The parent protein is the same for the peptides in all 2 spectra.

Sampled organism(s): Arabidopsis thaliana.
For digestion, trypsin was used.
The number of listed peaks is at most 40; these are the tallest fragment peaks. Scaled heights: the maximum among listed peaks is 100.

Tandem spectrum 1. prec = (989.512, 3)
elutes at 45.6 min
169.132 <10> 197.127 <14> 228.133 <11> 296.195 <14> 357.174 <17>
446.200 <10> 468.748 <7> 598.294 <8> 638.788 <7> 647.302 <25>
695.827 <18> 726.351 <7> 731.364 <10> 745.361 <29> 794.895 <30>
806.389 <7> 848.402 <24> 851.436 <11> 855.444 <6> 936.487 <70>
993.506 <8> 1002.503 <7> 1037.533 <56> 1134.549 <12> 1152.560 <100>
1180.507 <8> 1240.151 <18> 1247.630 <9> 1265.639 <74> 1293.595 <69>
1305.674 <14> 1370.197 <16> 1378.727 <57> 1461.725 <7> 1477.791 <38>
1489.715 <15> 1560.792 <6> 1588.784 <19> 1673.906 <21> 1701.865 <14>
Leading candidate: INEMFGRPGYQPVVLIDTPLQFFER
Match probability: 0.99
Fragment assignments: y(9)+ = 1152.560; y(10)+ = 1265.639; y(7)+ = 936.487; b(11)+ = 1293.595; y(11)+ = 1378.727; y(8)+ = 1037.533; y(12)+ = 1477.791; b(14)++ = 794.895; b(13)++ = 745.361; b(11)++ = 647.302; b(7)+ = 848.402; y(14)+ = 1673.906; b(14)+ = 1588.784; b(12)++ = 695.827; y(21)++ = 1240.151; b(3)+ = 357.174; y(23)++ = 1370.197; b(13)+ = 1489.715; b(15)+ = 1701.865; int. PV = 197.127; y(22)++ = 1305.674; int. PVV = 296.195; y(9)-H2O+ = 1134.549; b(2)+ = 228.133; b(15)++ = 851.436; int. PV-CO = 169.132; int. PGYQ = 446.200; y(10)-H2O+ = 1247.630; y(4)+ = 598.294; a(13)+ = 1461.725; y(5)+ = 726.351; y(7)++ = 468.748; b(11)-NH3++ = 638.788; a(14)+ = 1560.792

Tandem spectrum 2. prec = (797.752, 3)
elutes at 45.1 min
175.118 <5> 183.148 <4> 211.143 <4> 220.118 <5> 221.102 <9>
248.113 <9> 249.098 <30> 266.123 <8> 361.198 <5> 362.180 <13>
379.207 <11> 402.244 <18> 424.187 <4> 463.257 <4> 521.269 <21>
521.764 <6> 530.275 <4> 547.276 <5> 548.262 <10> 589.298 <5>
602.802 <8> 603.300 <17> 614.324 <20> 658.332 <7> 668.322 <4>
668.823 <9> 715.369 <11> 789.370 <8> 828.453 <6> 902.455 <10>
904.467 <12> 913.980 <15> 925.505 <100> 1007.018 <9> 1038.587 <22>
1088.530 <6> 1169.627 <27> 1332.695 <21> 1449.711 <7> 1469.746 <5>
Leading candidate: QHLWPLFHYMLPLTPDLGGR
Match probability: 0.99
Fragment assignments: y(9)+ = 925.505; b(2)-NH3+ = 249.098; y(11)+ = 1169.627; y(10)+ = 1038.587; y(12)+ = 1332.695; b(8)-H2O++ = 521.269; y(6)+ = 614.324; y(4)+ = 402.244; b(9)-NH3++ = 603.300; y(16)++ = 913.980; b(3)-NH3+ = 362.180; y(7)+ = 715.369; b(3)+ = 379.207; b(4)-NH3+ = 548.262; b(2)-H2O+ = 248.113; y(17)++ = 1007.018; b(2)+ = 266.123; int. PLFHYM = 789.370; b(9)-H2O++ = 602.802; y(12)-NH3++ = 658.332; b(11)-NH3+ = 1449.711; y(8)+ = 828.453; b(8)-NH3++ = 521.764; y(1)+ = 175.118; y(13)+ = 1469.746; b(4)-H2O+ = 547.276; b(3)-H2O+ = 361.198; y(9)++ = 463.257; int. PL-CO = 183.148; b(10)-H2O++ = 668.322; int. PL = 211.143; b(8)++ = 530.275

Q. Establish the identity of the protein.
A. Alpha,alpha-trehalose-phosphate synthase [UDP-forming] 5 (TPS5, O23617).

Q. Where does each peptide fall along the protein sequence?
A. QHLWPLFHYMLPLTPDLGGR (152-171), INEMFGRPGYQPVVLIDTPLQFFER (400-424).

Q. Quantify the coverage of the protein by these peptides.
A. 5% of the sequence (45 out of 862 residues).